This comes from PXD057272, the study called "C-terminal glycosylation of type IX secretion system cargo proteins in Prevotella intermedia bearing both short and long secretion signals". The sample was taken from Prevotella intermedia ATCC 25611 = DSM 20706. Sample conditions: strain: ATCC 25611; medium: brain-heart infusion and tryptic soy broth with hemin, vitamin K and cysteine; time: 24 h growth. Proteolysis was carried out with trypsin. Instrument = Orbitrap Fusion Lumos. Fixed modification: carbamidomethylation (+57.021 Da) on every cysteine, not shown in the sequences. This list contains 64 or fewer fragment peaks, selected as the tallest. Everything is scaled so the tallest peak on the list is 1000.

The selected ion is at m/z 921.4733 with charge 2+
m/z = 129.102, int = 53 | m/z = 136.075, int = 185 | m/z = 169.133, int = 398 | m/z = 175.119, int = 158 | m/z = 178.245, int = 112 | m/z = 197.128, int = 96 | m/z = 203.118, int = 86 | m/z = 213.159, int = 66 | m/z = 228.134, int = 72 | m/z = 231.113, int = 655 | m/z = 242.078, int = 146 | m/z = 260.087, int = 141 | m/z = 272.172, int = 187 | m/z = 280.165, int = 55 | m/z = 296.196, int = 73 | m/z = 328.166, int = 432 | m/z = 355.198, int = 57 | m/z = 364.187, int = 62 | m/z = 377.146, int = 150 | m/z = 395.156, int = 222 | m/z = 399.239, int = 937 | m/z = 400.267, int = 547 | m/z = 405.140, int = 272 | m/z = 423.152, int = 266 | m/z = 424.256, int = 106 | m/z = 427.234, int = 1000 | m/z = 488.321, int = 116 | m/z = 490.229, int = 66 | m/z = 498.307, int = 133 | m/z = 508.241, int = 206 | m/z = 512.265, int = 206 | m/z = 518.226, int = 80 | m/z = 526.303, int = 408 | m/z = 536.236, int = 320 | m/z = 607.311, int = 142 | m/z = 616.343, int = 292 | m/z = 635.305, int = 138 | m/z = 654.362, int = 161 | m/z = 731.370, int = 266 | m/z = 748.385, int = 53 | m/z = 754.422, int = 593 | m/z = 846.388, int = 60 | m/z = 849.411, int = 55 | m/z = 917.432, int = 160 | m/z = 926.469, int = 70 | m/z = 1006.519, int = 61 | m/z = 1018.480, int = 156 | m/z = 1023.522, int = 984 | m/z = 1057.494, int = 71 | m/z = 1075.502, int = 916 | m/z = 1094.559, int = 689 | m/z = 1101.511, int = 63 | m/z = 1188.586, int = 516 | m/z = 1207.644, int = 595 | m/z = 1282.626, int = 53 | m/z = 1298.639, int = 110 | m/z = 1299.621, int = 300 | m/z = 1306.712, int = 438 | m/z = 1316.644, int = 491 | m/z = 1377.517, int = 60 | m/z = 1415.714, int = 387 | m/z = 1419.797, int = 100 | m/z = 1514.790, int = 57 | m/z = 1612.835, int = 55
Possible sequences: {"(+26.02)-FGPVVQIGTADDTDKPR": "90%"}
Explained intensity: 61%
Cleavages seen: 14 of 16
Protein match: DNA topoisomerase 1 (topA, A0A2D3L6X6)
Residues: 636-652
Taxon: Prevotella intermedia
Neutral mass: 1840.932 Da
Order not shown by the fragments: F1-G2, T13-D14
Fragment assignments: int PV-CO (169.13); y1 (175.12); int PV (197.13); a2 (203.12); int VQ (228.13); b2 (231.11); y2 (272.17); int PVV (296.20); b3 (328.17); a4 (399.24); y3 (400.27); int PVVQ (424.26); b4 (427.23); a5 (498.31); b5 (526.30); y5 (616.34); b6 (654.36); y6 (731.37); y7 (846.39); y8 (917.43); y9 (1018.48); y10-H2O (1057.49); y10 (1075.50); b11-NH3 (1094.56); y11 (1188.59); y12-H2O (1298.64); y12-NH3 (1299.62); y12 (1316.64); y13 (1415.71); y14 (1514.79)